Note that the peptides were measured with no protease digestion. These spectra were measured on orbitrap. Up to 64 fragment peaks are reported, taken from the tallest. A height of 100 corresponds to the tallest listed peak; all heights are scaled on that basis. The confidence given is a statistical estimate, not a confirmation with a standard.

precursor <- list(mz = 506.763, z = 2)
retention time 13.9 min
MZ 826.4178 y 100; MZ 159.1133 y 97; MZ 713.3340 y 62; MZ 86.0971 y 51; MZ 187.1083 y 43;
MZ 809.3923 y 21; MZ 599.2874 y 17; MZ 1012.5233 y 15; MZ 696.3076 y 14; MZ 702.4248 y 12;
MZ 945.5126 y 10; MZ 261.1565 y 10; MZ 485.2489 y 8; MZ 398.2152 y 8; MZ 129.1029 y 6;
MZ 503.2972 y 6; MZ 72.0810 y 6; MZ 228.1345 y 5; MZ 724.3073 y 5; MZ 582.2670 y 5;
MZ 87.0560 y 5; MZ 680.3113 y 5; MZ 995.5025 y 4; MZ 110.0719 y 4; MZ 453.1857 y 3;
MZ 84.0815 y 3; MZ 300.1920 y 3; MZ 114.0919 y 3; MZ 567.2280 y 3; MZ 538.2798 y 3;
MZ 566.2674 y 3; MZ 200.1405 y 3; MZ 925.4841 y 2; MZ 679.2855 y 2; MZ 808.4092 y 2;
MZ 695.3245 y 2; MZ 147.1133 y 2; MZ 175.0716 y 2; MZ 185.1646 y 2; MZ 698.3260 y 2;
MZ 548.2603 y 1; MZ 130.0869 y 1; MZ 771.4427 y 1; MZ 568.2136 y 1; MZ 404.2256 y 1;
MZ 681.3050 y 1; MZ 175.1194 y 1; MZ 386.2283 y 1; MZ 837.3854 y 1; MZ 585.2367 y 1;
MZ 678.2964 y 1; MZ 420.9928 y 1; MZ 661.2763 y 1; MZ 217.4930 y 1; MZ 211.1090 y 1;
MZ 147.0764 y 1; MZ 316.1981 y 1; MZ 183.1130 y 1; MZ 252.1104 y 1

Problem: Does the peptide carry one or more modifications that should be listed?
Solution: None to report.

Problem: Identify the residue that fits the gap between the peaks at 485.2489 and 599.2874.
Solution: The interval measures 114.0385 and matches asparagine (N), residue mass 114.0429.

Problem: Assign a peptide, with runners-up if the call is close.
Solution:
* SVINNSHNK (confidence 99%)

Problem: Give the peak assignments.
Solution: 147.1133 = y1+ +K, 261.1565 = y2+ +N, 398.2152 = y3+ +H, 485.2489 = y4+ +S, 599.2874 = y5+ +N, 713.3340 = y6+ +N, 826.4178 = y7+ +I, 925.4841 = y8+ +V, 187.1083 = b2+ +SV, 300.1920 = b3+ +I, 129.1029 = y1-H2O+, 130.0869 = y1-NH3+, 582.2670 = y5-NH3+, 695.3245 = y6-H2O+, 696.3076 = y6-NH3+, 808.4092 = y7-H2O+, 809.3923 = y7-NH3+, 159.1133 = a2+, 1012.5233 = parent+, 200.1405 = int IN-CO, 228.1345 = int IN, 252.1104 = int HN, 453.1857 = int NNSH, 72.0810 = Imm-V, 84.0815 = Imm-K-NH3, 86.0971 = Imm-L/I, 87.0560 = Imm-N, 110.0719 = Imm-H

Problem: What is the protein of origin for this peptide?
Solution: Sister chromatid cohesion protein PDS5 homolog A (PDS5A, Q29RF7), residues 173 to 181.

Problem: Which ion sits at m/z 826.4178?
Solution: m/z 826.4178 is labelled y7+, which refers to the last 7 residues (INNSHNK), charge 1+.

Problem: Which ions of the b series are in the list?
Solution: b2 and b3.